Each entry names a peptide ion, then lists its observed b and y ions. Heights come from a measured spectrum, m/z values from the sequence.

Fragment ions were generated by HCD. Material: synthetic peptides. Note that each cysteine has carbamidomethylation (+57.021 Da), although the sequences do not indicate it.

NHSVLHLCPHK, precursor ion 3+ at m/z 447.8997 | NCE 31
147.1128 533 y1+
252.1091 999 b2+
276.1505 25 b5++
284.1717 492 y2+
339.1411 202 b3+
344.6799 322 b6++
381.2245 793 y3+
396.2027 436 y6++
401.2219 82 b7++
438.2096 325 b4+
452.7447 180 y7++
481.2373 119 b8++
502.2789 48 y8++
541.2551 436 y4+
545.7949 525 y9++
551.2936 593 b5+
598.2931 62 b10++
614.3244 52 y10++
654.3392 692 y5+
688.3525 147 b6+
791.3981 296 y6+
801.4366 82 b7+
904.4822 102 y7+
961.4672 97 b8+

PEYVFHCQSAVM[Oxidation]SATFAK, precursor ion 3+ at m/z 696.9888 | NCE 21
147.1128 110 y1+
218.1499 85 y2+
227.1026 650 b2+
365.2183 42 y3+
386.1889 42 y7++
387.1845 55 b6++
390.1660 179 b3+
435.7231 156 y8++
466.2660 63 y4+
467.1998 108 b7++
471.2417 51 y9++
489.2344 97 b4+
514.7577 35 y10++
531.2291 242 b8++
537.3031 55 y5+
574.7451 159 b9++
610.2637 339 b10++
624.3351 181 y6+
636.3028 75 b5+
658.8023 163 y12++
659.7979 266 b11++
727.3318 153 y13++
733.3156 125 b12++
771.3705 324 y7+
773.3617 184 b6+
800.8660 241 y14++
850.4001 214 y15++
862.8740 47 b15++
870.4390 197 y8+
931.9318 999 y16++
936.4082 54 b16++
941.4761 94 y9+
971.9268 50 b17++
996.4531 331 y17++
1028.5081 87 y10+
1061.4509 39 b8+
1156.5667 54 y11+
1219.5200 63 b10+

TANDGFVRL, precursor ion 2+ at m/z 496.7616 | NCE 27
132.1019 26 y1+
173.0921 423 b2+
287.1350 27 b3+
288.2030 95 y2+
387.2714 127 y3+
402.1619 57 b4+
410.7192 81 y7++
431.2143 28 b8++
446.2378 23 y8++
459.1834 6 b5+
534.3398 77 y4+
591.3613 384 y5+
705.3203 13 b7+
706.3882 294 y6+
820.4312 999 y7+
861.4213 13 b8+
891.4683 83 y8+

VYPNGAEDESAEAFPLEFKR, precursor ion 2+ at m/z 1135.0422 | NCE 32
175.1190 106 y1+
263.1390 35 b2+
303.2139 33 y2+
450.2823 98 y3+
579.3250 41 y4+
789.4617 433 y6+
898.4285 64 y16++
936.5302 209 y7+
955.4500 49 y17++
975.4054 21 b9+
1003.9763 999 y18++
1007.5673 199 y8+
1085.5081 137 y19++
1136.6099 126 y9+
1207.6470 153 y10+
1294.6790 184 y11+
1423.7216 143 y12+
1538.7485 133 y13+
1667.7911 102 y14+
1795.8497 58 y16+
1909.8927 32 y17+

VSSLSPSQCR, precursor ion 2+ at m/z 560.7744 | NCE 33
175.1190 30 y1+
187.1077 136 b2+
274.1397 67 b3+
324.1501 151 y5++
335.1496 28 y2+
367.6661 94 y6++
387.2238 18 b4+
424.2082 10 y7++
463.2082 20 y3+
467.7242 5 y8++
474.2558 27 b5+
511.2402 6 y9++
550.2402 63 y4+
571.3086 1 b6+
647.2930 999 y5+
734.3250 702 y6+
847.4091 121 y7+
934.4411 230 y8+
1021.4731 128 y9+